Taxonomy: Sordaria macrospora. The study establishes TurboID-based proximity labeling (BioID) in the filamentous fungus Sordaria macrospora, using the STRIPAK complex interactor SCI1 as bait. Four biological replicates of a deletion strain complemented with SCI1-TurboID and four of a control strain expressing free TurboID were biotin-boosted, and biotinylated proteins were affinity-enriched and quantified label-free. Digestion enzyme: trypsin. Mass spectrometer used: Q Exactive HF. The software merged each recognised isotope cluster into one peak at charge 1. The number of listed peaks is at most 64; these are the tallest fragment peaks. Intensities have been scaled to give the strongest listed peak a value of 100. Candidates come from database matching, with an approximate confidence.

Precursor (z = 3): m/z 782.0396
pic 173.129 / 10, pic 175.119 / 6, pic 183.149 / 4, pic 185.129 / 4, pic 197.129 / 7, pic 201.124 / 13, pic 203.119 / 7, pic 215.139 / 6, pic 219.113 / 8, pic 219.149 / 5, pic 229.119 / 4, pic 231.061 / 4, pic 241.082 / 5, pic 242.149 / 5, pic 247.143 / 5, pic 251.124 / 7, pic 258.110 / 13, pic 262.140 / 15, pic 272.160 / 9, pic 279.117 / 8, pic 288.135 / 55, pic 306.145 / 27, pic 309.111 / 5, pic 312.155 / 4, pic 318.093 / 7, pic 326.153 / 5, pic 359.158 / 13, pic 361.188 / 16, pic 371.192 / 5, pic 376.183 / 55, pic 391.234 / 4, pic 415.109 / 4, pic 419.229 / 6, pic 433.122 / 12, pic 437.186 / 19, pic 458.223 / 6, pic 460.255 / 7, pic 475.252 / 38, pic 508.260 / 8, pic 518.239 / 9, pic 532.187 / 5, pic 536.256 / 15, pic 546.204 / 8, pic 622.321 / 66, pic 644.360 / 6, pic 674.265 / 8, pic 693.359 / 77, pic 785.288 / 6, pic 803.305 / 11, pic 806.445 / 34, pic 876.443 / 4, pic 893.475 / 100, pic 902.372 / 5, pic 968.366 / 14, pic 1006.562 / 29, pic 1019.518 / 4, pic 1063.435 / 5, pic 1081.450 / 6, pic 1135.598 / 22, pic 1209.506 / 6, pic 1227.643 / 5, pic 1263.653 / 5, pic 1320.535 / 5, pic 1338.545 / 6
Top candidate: GTFMVDDSDLQEISLAFVNDK
Assignment confidence: almost certain
PTMs: none; Formula: C102H158N24O37S; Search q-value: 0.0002; Protein: Uncharacterized protein (SMACR_08935, A0A8S8ZPW9); Position in protein: 554-574; Neutral mass: 2343.097 Da; Order not fixed by the main ion series: G1-F3, D6-D9, D20-K21
Ions assigned: 173.129 int IS-CO; 185.129 int LA; 201.124 int IS; 219.113 int AF; 219.149 int FV-CO; 229.119 int DL; 231.061 int DD; 242.149 int LQ; 247.143 int FV; 258.110 int QE; 262.140 y2; 272.160 int SLA; 279.117 int FM; 288.135 b3-H2O; 306.145 b3; 318.093 int DDS; 359.158 y3-NH3; 361.188 int FVN; 371.192 int LQE; 376.183 y3; 419.229 int SLAF; 433.122 int DDSD; 437.186 b4; 458.223 y4-NH3; 475.252 y4; 508.260 a5; 518.239 b5-H2O; 536.256 b5; 622.321 y5; 693.359 y6; 806.445 y7; 876.443 y8-NH3; 893.475 y8; 968.366 b9; 1006.562 y9; 1063.435 b10-H2O; 1081.450 b10; 1135.598 y10; 1209.506 b11; 1263.653 y11; 1320.535 b12-H2O; 1338.545 b12